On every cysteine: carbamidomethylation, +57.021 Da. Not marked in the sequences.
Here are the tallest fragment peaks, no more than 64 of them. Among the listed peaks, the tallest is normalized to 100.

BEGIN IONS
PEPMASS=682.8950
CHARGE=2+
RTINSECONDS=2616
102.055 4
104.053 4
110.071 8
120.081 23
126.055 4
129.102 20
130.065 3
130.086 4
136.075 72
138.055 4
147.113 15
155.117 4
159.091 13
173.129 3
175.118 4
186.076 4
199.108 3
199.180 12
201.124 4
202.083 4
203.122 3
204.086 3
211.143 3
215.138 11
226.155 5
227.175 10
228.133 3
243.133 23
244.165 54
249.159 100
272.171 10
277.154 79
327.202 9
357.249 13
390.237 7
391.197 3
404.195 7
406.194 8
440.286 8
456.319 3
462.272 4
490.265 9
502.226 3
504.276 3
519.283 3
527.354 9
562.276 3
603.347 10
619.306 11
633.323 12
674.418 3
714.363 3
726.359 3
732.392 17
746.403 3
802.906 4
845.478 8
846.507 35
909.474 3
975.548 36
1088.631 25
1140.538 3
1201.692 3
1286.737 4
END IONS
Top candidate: YLIEYGVAVIPK
Estimated probability: 0.99
Mods: none | Monoisotopic mass: 1363.7751 Da | Error: +0.2 ppm | Intensity explained: 72% | Cleavages seen: 8 of 11 | Observed mass: 1363.775 Da | Order not shown by the fragments: Y1-L2, Y5-V7
Peak assignments:
| m/z | ion |
|---|---|
| 249.16 | a2 |
| 277.15 | b2 |
| 136.08 | Y immonium |
| 244.17 | y2 |
| 975.55 | y9 |
| 846.51 | y8 |
| 1088.63 | y10 |
| 243.13 | int(IE) |
| 129.10 | y1-18 |
| 147.11 | y1 |
| 357.25 | y3 |
| 199.18 | int(LI-28) |
| 215.14 | int(IE-28) |
| 227.18 | int(LI) |
| 327.20 | int(GVAV) |
| 527.35 | y5 |
| 406.19 | int(IEY) |
| 390.24 | b3 |
| 226.16 | y2-18 |
| 130.09 | y1-17 |
| 102.06 | E immonium |
| 909.47 | b8 |
| 211.14 | int(IP) |
| 456.32 | y4 |
| 228.13 | int(GVA) |
| 391.20 | int(YGVA) |
| 519.28 | b4 |

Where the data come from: Conditions of this sample: material: salivary glands (mature females); extract: soluble protein, trypsin digest. Protease: trypsin. The data come from Q Exactive Plus.